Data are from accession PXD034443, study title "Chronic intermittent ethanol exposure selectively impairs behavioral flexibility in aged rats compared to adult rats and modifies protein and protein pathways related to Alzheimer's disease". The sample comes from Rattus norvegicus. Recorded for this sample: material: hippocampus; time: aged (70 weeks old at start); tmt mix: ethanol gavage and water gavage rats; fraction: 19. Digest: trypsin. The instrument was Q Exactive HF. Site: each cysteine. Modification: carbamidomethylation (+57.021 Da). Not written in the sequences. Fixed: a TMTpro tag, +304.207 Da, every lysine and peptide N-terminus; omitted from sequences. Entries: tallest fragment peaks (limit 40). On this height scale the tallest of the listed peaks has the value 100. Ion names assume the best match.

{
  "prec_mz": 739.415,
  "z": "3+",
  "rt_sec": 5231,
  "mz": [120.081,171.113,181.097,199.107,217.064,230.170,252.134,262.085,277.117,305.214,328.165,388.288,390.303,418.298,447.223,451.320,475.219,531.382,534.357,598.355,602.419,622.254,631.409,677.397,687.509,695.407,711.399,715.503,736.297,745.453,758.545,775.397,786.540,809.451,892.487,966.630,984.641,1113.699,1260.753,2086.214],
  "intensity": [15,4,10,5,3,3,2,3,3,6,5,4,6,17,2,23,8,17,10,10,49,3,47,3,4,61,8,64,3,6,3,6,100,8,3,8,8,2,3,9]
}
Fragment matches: [(451.320, "y1 +K"), (598.355, "y2 +M[Oxidation]"), (695.407, "y3 +P"), (809.451, "y4 +N"), (418.298, "b1 +I"), (531.382, "b2 +L"), (602.419, "b3 +A"), (715.503, "b4 +L"), (786.540, "b5 +A"), (984.641, "b7 +PT"), (1260.753, "b9 +FE"), (534.357, "y2-64"), (631.409, "y3-64"), (677.397, "y3-18"), (745.453, "y4-64"), (892.487, "y5-64"), (966.630, "b7-18"), (1113.699, "b8-18"), (390.303, "a1"), (687.509, "a4"), (758.545, "a5"), (171.113, "int. PT-28"), (181.097, "int. PT-18"), (199.107, "int. PT"), (262.085, "int. M[Oxidation]N"), (277.117, "int. FE"), (475.219, "int. PTFE"), (622.254, "int. PTFEM[Oxidation]"), (736.297, "int. PTFEM[Oxidation]N"), (120.081, "F immonium"), (305.214, "whole tag")]
Ranked matches: {"ILALAPTFEM[Oxidation]NPM[Oxidation]K": 0.99}
Chemical formula: C88[13C]14H168N18[15N]4O27S2
Monoisotopic mass: 2215.2242 Da
Intensity explained: 93%
Cleavages seen: 11 of 13
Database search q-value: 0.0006
Species: Rattus norvegicus
Order not fixed by the main ion series: P6-T7, F8-E9